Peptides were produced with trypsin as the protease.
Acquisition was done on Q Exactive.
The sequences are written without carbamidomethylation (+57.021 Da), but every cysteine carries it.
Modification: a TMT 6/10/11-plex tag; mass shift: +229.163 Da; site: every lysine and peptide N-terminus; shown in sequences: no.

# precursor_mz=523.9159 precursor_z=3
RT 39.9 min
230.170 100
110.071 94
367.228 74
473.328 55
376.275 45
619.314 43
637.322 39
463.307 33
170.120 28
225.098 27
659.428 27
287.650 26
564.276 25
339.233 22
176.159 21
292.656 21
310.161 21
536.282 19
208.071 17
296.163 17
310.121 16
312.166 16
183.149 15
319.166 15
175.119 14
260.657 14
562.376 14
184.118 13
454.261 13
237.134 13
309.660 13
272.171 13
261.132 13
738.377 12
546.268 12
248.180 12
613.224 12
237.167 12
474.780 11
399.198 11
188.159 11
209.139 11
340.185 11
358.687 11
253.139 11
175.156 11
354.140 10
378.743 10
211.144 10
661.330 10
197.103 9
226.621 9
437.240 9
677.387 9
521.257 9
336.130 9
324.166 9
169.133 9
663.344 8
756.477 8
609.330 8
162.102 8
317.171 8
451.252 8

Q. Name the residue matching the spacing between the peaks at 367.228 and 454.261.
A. The spacing comes out at 87.033. That corresponds to serine (S), residue mass 87.032.

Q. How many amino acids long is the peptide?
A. 12 residues.

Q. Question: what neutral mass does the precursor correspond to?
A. 1568.726 Da; that is (m/z − 1.00728) times 3.

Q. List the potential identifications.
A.
#1 HSS[Phospho]NPPLESHVG (confidence 98%)

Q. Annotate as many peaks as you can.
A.
  230.170 intact tag
  110.071 imm. H
  367.228 b1
  637.322 b4-H3PO4
  564.276 int PLESH
  339.233 a1
  312.166 y3
  319.166 b4-H3PO4++
  184.118 b1++
  454.261 b2
  738.377 y7
  399.198 y4
  340.185 int PLE
  354.140 int ESH
  661.330 int PPLESH
  437.240 int PPLE
  336.130 int ESH-H2O
  324.166 int SHV
  663.344 int PLESHV

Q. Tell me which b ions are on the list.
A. b1 and b2.

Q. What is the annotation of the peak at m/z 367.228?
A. m/z 367.228 is assigned as b1, that is, the first residue (H), charge 1+.

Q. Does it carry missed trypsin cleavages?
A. It has none.

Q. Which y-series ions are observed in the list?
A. y3, y4 and y7.